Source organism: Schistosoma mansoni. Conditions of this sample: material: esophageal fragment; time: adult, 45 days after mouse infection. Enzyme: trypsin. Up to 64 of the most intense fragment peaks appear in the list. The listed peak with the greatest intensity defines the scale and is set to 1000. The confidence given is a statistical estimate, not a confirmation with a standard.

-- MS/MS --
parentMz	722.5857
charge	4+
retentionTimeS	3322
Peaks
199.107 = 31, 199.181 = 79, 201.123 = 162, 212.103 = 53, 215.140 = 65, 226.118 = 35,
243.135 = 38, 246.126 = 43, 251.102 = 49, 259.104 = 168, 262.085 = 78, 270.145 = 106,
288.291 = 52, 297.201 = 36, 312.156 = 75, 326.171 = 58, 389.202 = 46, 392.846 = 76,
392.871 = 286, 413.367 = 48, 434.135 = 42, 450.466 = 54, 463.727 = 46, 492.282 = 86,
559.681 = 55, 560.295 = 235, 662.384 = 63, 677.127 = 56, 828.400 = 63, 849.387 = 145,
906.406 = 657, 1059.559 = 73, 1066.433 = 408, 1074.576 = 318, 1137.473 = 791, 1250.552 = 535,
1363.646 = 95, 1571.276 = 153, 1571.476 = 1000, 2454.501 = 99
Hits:
1. STVTC(cam)IDWHPNNVLLAC(cam)GSSDFHTR - 90%
Theoretical neutral mass: 2886.3177 Da; Bonds covered: 8 of 24; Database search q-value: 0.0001; From protein: Actin-related protein 2/3 complex subunit (A0A5K4F1Q8); Position in protein: 148-172; Precursor neutral mass: 2886.314 Da; Order not shown by the fragments: S1-T4, C5-V13, S19-D21, F22-R25
Fragment ions: 201.123 -> TV internal, 212.103 -> PN internal, 262.085 -> TC(cam) internal, 270.145 -> b3-H2O, 389.202 -> b4, 560.295 -> y4, 849.387 -> y7, 906.406 -> y8, 1066.433 -> y9, 1137.473 -> y10, 1250.552 -> y11, 1363.646 -> y12